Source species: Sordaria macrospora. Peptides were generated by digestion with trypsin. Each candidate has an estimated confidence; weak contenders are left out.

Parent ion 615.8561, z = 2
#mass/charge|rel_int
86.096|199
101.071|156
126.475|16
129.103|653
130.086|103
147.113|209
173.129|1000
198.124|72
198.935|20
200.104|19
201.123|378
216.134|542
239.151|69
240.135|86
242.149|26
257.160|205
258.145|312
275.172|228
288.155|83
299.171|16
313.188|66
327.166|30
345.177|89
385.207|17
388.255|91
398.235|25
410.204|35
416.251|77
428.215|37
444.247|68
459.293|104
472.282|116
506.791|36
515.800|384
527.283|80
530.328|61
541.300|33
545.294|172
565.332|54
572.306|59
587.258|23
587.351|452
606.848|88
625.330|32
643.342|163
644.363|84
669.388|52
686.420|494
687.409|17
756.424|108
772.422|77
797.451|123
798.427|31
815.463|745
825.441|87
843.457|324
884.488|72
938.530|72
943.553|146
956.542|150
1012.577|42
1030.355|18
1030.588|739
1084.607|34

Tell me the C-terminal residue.
Lysine (K).

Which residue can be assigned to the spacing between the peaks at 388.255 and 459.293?
It works out to 71.038, which fits alanine (A) (residue mass 71.037).

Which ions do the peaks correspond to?
y1+ +K	147.113
y2+ +Q	275.172
y3+ +I	388.255
y4+ +A	459.293
y5+ +A	530.328
y6+ +G	587.351
y7+ +V	686.420
y8+ +E	815.463
y9+ +K	943.553
y9++	472.282
y10+ +S	1030.588
y10++	515.800
y11++ +V	565.332
b2+ +TV	201.123
b3+ +S	288.155
b4+ +K	416.251
b5+ +E	545.294
b6+ +V	644.363
b8+ +GA	772.422
b9+ +A	843.457
b10+ +I	956.542
b11+ +Q	1084.607
y1-H2O+	129.103
y1-NH3+	130.086
y2-H2O+	257.160
y2-NH3+	258.145
y7-NH3+	669.388
y8-H2O+	797.451
y10-H2O+	1012.577
y10-H2O++	506.791
b4-H2O+	398.235
b5-H2O+	527.283
b9-H2O+	825.441
b10-H2O+	938.530
a2+	173.129
parent-H2O++	606.848
internal SK-H2O	198.124
internal GAA	200.104
internal SK	216.134
internal IQ	242.149
internal VGAA	299.171
internal AIQ	313.188
internal SKE-H2O	327.166
internal SKE	345.177
internal VSKE	444.247
immonium L/I	86.096
immonium Q	101.071

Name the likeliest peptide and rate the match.
TVSKEVGAAIQK 99%

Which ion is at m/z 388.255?
The annotation at m/z 388.255 is y3+, which stands for the last 3 residues (IQK), charge 1+.

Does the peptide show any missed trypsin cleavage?
1 left uncut: after K4.

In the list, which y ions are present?
y1, y2, y3, y4, y5, y6, y7, y8, y9, y10 and y11.